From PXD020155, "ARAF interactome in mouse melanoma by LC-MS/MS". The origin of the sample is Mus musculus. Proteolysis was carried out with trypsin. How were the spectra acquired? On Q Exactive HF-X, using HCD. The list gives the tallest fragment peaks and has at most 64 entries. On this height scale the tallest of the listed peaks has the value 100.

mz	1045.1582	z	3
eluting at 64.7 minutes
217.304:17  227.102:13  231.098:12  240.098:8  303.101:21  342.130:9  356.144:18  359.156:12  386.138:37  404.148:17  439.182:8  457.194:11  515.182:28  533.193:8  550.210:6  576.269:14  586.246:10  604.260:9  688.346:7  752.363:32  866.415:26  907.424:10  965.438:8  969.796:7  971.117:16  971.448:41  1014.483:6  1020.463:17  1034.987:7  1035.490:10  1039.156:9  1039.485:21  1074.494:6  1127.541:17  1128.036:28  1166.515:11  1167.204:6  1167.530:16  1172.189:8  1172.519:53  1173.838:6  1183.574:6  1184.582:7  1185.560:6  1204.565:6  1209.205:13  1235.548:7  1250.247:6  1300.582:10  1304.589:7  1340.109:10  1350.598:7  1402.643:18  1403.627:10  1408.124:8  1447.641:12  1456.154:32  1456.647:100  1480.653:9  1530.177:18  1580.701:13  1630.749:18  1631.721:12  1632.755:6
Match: ANNRAAEEAFVNDIDESSPGTEWERVAR
P(correct): 0.60
Peak identities: 752.363 = y13 2+, 866.415 = y15 2+, 1074.494 = b10, 1402.643 = b13, 1630.749 = b15, 1183.574 = y10-NH3, 1039.156 = precursor-H2O 3+, 1039.485 = precursor-NH3 3+, 1184.582 = y10-NH3 iso1